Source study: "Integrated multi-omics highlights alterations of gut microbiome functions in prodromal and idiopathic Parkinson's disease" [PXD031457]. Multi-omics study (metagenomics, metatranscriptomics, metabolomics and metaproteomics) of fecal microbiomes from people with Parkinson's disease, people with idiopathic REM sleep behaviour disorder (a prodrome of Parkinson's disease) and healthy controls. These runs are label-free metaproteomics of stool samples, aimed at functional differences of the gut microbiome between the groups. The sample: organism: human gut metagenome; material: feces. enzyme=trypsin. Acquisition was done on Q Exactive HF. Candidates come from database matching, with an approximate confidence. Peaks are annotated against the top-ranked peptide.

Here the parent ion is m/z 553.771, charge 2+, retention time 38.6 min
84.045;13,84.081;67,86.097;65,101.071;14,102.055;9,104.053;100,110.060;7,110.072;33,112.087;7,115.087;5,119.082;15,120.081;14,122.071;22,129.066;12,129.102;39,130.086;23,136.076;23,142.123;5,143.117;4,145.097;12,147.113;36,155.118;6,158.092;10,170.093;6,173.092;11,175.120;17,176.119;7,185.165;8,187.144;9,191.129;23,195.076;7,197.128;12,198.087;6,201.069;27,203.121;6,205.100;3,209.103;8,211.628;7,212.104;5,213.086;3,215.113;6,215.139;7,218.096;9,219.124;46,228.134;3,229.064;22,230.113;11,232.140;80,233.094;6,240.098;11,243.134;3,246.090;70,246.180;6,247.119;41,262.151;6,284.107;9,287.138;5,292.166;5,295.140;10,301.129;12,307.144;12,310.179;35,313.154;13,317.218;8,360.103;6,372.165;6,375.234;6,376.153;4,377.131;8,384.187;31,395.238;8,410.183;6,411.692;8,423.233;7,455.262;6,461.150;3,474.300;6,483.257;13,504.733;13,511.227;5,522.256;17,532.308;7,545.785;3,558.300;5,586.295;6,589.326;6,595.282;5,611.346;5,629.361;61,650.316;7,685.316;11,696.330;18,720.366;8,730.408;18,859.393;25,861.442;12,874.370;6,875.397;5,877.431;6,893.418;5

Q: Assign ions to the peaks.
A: y_1 = 147.113 | y_2 = 246.180 | y_3 = 317.218 | y_5 = 532.308 | y_6 = 629.361 | y_7 = 730.408 | y_8 = 861.442 | b_2 = 246.090 | b_3 = 377.131 | y_1-H2O = 129.102 | y_1-NH3 = 130.086 | y_6-H2O = 611.346 | b_2-NH3 = 229.064 | b_3-NH3 = 360.103 | b_4-NH3 = 461.150 | a_2 = 218.096 | int. PSQA = 384.187 | int. PSQAV = 483.257 | imm(Q-NH3) = 84.045 | imm(K-NH3) = 84.081 | imm(Q) = 101.071 | imm(M) = 104.053

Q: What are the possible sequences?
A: MNMTPSQAVK
Estimated confidence: 0.99

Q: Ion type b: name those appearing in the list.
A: b2 and b3.

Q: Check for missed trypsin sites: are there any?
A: No missed sites.

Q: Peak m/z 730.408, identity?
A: Assignment for m/z 730.408: y_7, i.e. the last 7 residues (TPSQAVK), charge 1+.